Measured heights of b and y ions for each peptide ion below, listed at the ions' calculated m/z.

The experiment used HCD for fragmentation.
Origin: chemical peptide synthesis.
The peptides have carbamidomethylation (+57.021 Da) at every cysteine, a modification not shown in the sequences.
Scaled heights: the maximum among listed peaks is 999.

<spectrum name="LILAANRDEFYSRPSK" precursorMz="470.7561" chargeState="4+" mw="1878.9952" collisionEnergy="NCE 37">
<productMz>147.113 227.175 234.145 287.669 331.198 340.259 369.201 442.735 487.299 490.576 514.255 574.331 642.820 699.842 735.360 737.394 770.879 827.421 884.462 1013.505 1128.532</productMz>
<y>86 206 37 7 130 10 32 13 30 18 9 234 32 131 672 210 999 108 91 54 45</y>
<ann>"y1" "b2" "y2" "y5++" "y3" "b3" "y6++" "y7++" "y4" "y12+++" "y13+++" "y5" "y10++" "y11++" "y12++" "y6" "y13++" "y14++" "y7" "y8" "y9"</ann>
</spectrum>

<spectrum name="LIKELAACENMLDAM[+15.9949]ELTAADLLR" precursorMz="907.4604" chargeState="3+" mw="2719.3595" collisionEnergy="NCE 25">
<productMz>175.119 227.175 288.203 380.222 401.287 484.313 516.314 571.797 574.803 587.351 597.397 610.321 637.318 658.388 668.434 693.860 724.377 739.471 751.373 759.436 786.892 846.918 860.409 872.520 899.502 911.440 924.931 981.473 991.455 1001.563 1026.974 1028.544 1031.996 1142.587 1148.598 1160.547 1219.635 1247.603 1273.628 1273.631 1334.662 1386.712 1447.746 1501.739 1572.776</productMz>
<y>95 91 67 15 103 76 201 87 101 337 122 74 171 444 169 30 58 175 147 999 69 26 86 472 77 36 159 33 51 432 30 73 50 91 192 41 124 60 98 98 307 85 78 92 56</y>
<ann>"y1" "b2" "y2" "y7++" "y3" "b4" "y4" "b10++" "y10++" "y5" "b5" "y11++" "b11++" "y6" "b6" "b12++" "y13++" "b7" "b13++" "y7" "b14++" "y15++" "b15++" "y8" "b8" "y16++" "b16++" "b17++" "y17++" "y9" "y18++" "b9" "b18++" "b10" "y10" "b21++" "y11" "y22++" "b11" "b23++" "y12" "b12" "y13" "b13" "b14"</ann>
</spectrum>

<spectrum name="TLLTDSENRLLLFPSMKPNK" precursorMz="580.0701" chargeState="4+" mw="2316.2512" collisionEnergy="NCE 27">
<productMz>147.113 215.139 261.156 328.223 358.208 401.218 474.752 531.294 572.304 591.994 617.344 630.336 664.019 685.388 701.714 704.376 739.408 801.429 887.488 945.001 948.497 1061.581</productMz>
<y>88 517 60 47 122 974 337 89 59 87 48 286 246 73 418 133 157 999 127 340 156 59</y>
<ann>"y1" "b2" "y2" "b3" "y3" "y7++" "y8++" "y9++" "b10++" "y15+++" "y5" "y16+++" "y17+++" "b12++" "y18+++" "y6" "y19+++" "y7" "y15++" "y16++" "y8" "y9"</ann>
</spectrum>

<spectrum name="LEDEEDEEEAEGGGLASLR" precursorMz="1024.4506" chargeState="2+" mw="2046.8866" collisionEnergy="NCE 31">
<productMz>175.119 243.134 288.203 358.161 375.235 446.272 487.203 559.356 616.246 616.378 673.399 730.421 731.273 859.463 860.316 930.500 989.358 1059.543 1118.401 1188.585 1317.628 1432.655 1489.545 1561.698 1690.740 1805.767 1934.810</productMz>
<y>146 223 87 268 286 252 158 76 114 137 196 999 124 616 67 756 59 567 36 472 267 387 6 180 49 89 5</y>
<ann>"y1" "b2" "y2" "b3" "y3" "y4" "b4" "y5" "b5" "y6" "y7" "y8" "b6" "y9" "b7" "y10" "b8" "y11" "b9" "y12" "y13" "y14" "b14" "y15" "y16" "y17" "y18"</ann>
</spectrum>

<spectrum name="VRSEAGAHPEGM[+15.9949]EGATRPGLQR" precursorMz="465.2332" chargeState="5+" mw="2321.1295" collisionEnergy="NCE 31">
<productMz>175.119 236.629 256.177 272.148 285.672 300.179 300.659 303.178 319.186 343.209 363.722 364.512 404.707 413.524 414.246 449.764 453.233 456.538 472.251 478.275 505.584 517.754 542.797 543.289 546.265 570.336 593.957 600.310 619.783 671.347 684.304 712.815 757.873 808.406</productMz>
<y>59 15 19 12 27 12 6 22 6 7 41 16 125 17 333 486 54 25 119 870 20 126 403 266 999 145 10 41 326 139 22 27 26 152</y>
<ann>"y1" "b4++" "b2" "b5++" "y5++" "y8+++" "b6++" "y2" "y9+++" "b3" "y6++" "b11+++" "b8++" "b12+++" "y7++" "y8++" "b9++" "b13+++" "b4" "y9++" "y14+++" "b10++" "y10++" "b5" "b11++" "y5" "y17+++" "b6" "b12++" "b7" "b13++" "b14++" "y14++" "b8"</ann>
</spectrum>

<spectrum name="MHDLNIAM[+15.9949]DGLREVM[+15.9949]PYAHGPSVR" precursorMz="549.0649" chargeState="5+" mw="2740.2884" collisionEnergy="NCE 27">
<productMz>175.119 269.107 306.134 326.680 328.507 362.198 362.676 384.134 398.195 458.272 492.257 497.218 505.589 515.294 543.284 562.291 565.774 600.633 611.261 615.308 649.645 673.324 692.329 711.019 723.390 724.345 756.850 757.880 795.382 806.385 842.933 900.446 983.506</productMz>
<y>30 82 32 72 13 19 59 60 47 59 154 57 10 132 33 199 29 479 594 11 999 494 11 36 75 337 17 8 78 10 10 10 41</y>
<ann>"y1" "b2" "b5++" "y6++" "y9+++" "y7++" "b6++" "b3" "b7++" "y4" "y9++" "b4" "y13+++" "y5" "y14+++" "y15+++" "y10++" "y16+++" "b5" "y11++" "y17+++" "y18+++" "b12++" "y19+++" "y7" "b6" "b13++" "y13++" "b7" "b14++" "y15++" "y16++" "y9"</ann>
</spectrum>

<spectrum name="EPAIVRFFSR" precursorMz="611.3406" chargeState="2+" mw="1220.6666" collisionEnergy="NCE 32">
<productMz>175.119 227.103 262.151 298.140 406.232 409.219 411.224 462.774 498.293 546.819 556.288 666.393 712.389 811.457 924.541 960.530 1047.562</productMz>
<y>71 6 13 10 2 13 5 6 11 999 43 10 5 8 5 6 28</y>
<ann>"y1" "b2" "y2" "b3" "y6++" "y3" "b4" "y7++" "y8++" "y9++" "y4" "b6" "y5" "y6" "y7" "b8" "b9"</ann>
</spectrum>

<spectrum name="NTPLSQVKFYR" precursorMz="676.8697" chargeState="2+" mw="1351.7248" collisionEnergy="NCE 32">
<productMz>175.119 216.098 313.151 338.182 420.740 426.235 464.256 485.251 508.282 513.267 520.798 569.324 613.346 619.848 641.325 712.414 740.394 840.473 927.505 1015.557 1040.589 1137.641 1178.620</productMz>
<y>31 116 14 27 2 30 83 58 2 5 46 999 76 70 3 63 3 55 193 4 59 377 4</y>
<ann>"y1" "b2" "b3" "y2" "y6++" "b4" "y7++" "y3" "b9++" "b5" "y8++" "y9++" "y4" "y10++" "b6" "y5" "b7" "y6" "y7" "b9" "y8" "y9" "b10"</ann>
</spectrum>

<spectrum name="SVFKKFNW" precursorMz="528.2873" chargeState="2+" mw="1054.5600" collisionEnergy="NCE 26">
<productMz>187.108 205.097 319.140 334.176 426.242 435.237 484.771 590.366 594.303 722.398 737.434 851.477 869.467</productMz>
<y>386 148 63 44 92 999 82 62 141 196 78 163 943</y>
<ann>"b2" "y1" "y2" "b3" "b7++" "y6++" "y7++" "b5" "y4" "y5" "b6" "b7" "y6"</ann>
</spectrum>

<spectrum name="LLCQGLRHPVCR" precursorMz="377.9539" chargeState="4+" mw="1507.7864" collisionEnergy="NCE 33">
<productMz>175.119 227.175 266.139 335.150 412.719 428.213 434.218 469.261 497.772 531.271 561.801 641.816 668.330</productMz>
<y>599 162 556 279 56 212 438 113 999 830 922 847 170</y>
<ann>"y1" "b2" "y4++" "y2" "y6++" "y10+++" "y3" "y7++" "y8++" "y4" "y9++" "y10++" "y5"</ann>
</spectrum>

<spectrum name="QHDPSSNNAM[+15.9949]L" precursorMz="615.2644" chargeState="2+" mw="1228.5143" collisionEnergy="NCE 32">
<productMz>132.102 266.125 279.137 350.174 381.152 440.681 476.199 766.311 880.354 951.391</productMz>
<y>114 165 999 192 328 681 399 280 231 658</y>
<ann>"y1" "b2" "y2" "y3" "b3" "b8++" "b9++" "b7" "b8" "b9"</ann>
</spectrum>

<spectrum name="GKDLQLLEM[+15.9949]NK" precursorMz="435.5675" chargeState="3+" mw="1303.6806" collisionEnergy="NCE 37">
<productMz>147.113 186.124 207.621 261.156 269.121 271.650 301.151 325.663 408.191 414.235 537.234 542.293 650.318 655.377 763.402</productMz>
<y>362 516 9 882 22 46 828 37 646 773 999 350 576 235 100</y>
<ann>"y1" "b2" "b4++" "y2" "y4++" "b5++" "b3" "y5++" "y3" "b4" "y4" "b5" "y5" "b6" "y6"</ann>
</spectrum>